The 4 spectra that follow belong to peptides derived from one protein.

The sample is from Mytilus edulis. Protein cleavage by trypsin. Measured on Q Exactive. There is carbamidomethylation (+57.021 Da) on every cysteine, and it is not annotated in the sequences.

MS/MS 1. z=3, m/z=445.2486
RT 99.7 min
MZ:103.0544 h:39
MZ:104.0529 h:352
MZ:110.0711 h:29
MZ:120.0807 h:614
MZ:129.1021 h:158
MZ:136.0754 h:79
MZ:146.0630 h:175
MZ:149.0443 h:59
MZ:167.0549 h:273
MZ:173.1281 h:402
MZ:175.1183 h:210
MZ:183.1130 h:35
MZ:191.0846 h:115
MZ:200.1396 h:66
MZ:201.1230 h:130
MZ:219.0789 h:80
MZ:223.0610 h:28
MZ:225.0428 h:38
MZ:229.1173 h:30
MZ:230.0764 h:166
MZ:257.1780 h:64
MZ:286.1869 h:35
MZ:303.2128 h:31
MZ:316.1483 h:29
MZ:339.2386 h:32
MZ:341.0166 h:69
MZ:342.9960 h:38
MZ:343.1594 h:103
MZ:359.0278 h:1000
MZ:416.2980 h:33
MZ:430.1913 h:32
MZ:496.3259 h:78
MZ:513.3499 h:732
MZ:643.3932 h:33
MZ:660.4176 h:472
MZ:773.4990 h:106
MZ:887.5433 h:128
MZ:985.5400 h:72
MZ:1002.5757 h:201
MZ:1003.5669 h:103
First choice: MSIDNIFPLKR (prob. 0.99)
Annotated peaks: 175.1183 -> y_1, 303.2128 -> y_2, 416.2980 -> y_3, 513.3499 -> y_4, 257.1780 -> y_4++, 660.4176 -> y_5, 773.4990 -> y_6, 887.5433 -> y_7, 1002.5757 -> y_8, 219.0789 -> b_2, 286.1869 -> y_2-NH3, 200.1396 -> y_3-NH3++, 496.3259 -> y_4-NH3, 643.3932 -> y_5-NH3, 985.5400 -> y_8-NH3, 191.0846 -> a_2, 173.1281 -> internal-SI-CO, 183.1130 -> internal-SI-H2O, 201.1230 -> internal-SI, 229.1173 -> internal-ID, 230.0764 -> internal-DN, 316.1483 -> internal-SID, 339.2386 -> internal-PLK, 343.1594 -> internal-IDN, 430.1913 -> internal-SIDN, 104.0529 -> imm. M, 120.0807 -> imm. F

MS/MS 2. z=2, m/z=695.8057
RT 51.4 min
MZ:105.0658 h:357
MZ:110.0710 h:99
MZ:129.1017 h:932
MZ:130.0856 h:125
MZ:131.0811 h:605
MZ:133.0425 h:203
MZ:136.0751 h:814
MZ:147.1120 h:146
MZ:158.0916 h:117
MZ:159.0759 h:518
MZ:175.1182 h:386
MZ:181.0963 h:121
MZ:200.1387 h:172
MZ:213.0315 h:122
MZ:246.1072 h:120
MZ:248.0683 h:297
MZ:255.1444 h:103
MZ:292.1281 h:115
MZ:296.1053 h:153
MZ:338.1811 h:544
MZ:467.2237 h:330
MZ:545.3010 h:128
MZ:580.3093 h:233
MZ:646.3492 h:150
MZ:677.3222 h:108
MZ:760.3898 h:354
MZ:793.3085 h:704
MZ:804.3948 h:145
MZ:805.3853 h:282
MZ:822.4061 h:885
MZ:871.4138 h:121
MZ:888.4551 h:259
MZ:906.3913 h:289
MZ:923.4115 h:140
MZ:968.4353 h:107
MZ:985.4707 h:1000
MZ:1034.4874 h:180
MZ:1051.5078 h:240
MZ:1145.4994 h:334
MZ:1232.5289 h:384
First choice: SASCYQNLEYR (prob. 0.99)
Annotated peaks: 175.1182 -> y_1, 338.1811 -> y_2, 467.2237 -> y_3, 580.3093 -> y_4, 822.4061 -> y_6, 985.4707 -> y_7, 1145.4994 -> y_8, 1232.5289 -> y_9, 159.0759 -> b_2, 246.1072 -> b_3, 158.0916 -> y_1-NH3, 677.3222 -> y_5-NH3, 804.3948 -> y_6-H2O, 805.3853 -> y_6-NH3, 968.4353 -> y_7-NH3, 131.0811 -> a_2, 248.0683 -> internal-SC, 292.1281 -> internal-YQ, 133.0425 -> imm. C(cam), 136.0751 -> imm. Y

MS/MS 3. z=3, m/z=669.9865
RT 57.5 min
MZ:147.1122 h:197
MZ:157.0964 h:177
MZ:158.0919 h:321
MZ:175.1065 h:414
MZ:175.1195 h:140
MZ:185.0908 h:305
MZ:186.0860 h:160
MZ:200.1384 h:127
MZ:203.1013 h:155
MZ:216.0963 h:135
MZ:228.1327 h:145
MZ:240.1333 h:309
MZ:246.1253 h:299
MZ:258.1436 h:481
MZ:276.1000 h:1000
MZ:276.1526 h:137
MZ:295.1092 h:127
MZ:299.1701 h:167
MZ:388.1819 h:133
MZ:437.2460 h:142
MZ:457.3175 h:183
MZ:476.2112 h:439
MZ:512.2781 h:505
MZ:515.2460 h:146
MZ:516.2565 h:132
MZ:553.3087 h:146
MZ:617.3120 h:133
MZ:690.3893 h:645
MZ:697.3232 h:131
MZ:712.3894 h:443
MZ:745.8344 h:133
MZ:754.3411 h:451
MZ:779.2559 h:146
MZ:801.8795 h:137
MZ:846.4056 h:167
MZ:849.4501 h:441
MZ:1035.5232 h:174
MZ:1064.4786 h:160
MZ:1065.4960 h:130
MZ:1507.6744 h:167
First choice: TTNALNDDQWHTVHVEK (prob. 0.99)
Annotated peaks: 147.1122 -> y_1, 276.1526 -> y_2, 512.2781 -> y_4, 712.3894 -> y_6, 849.4501 -> y_7, 1035.5232 -> y_8, 697.3232 -> y_11++, 1507.6744 -> y_12, 754.3411 -> y_12++, 846.4056 -> y_14++, 203.1013 -> b_2, 388.1819 -> b_4, 258.1436 -> y_2-H2O, 745.8344 -> y_12-NH3++, 801.8795 -> y_13-H2O++, 185.0908 -> b_2-H2O, 175.1065 -> a_2, 158.0919 -> internal-NA-CO, 186.0860 -> internal-NA, 200.1384 -> internal-LN-CO, 216.0963 -> internal-TN, 228.1327 -> internal-LN, 299.1701 -> internal-NAL, 437.2460 -> internal-TVHV

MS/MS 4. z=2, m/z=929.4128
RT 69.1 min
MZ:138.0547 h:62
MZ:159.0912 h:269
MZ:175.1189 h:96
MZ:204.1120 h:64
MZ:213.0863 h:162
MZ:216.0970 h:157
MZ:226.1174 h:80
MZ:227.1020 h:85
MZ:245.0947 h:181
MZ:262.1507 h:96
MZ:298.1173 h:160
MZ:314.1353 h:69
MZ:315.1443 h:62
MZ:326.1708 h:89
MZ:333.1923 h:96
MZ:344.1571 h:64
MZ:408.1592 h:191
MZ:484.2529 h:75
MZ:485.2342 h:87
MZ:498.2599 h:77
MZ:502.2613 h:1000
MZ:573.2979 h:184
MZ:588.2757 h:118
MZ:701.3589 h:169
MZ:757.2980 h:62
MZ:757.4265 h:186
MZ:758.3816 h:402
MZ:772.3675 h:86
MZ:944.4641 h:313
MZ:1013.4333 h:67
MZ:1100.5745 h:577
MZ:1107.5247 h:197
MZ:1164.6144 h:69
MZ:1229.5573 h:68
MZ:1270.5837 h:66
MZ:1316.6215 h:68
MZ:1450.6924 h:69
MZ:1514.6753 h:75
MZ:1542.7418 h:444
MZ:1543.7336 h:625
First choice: TNQPM(+15.99)YYWGGAAPGSNK (prob. 0.99)
Annotated peaks: 502.2613 -> y_5, 573.2979 -> y_6, 701.3589 -> y_8, 758.3816 -> y_9, 944.4641 -> y_10, 1107.5247 -> y_11, 1270.5837 -> y_12, 1514.6753 -> y_14, 216.0970 -> b_2, 344.1571 -> b_3, 484.2529 -> y_5-H2O, 485.2342 -> y_5-NH3, 226.1174 -> internal-QP, 245.0947 -> internal-PM(+15.99), 408.1592 -> internal-PM(+15.99)Y, 757.2980 -> internal-PM(+15.99)YYW, 159.0912 -> imm. W

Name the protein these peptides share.
CNTNAP2 (MEDL_49520, A0A8S3TT67).

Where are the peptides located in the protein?
SASCYQNLEYR (689-699), TNQPMYYWGGAAPGSNK (723-739), TTNALNDDQWHTVHVEK (887-903), MSIDNIFPLKR (1176-1186).

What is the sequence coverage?
The protein has 1314 residues and they cover 56 of them (4%).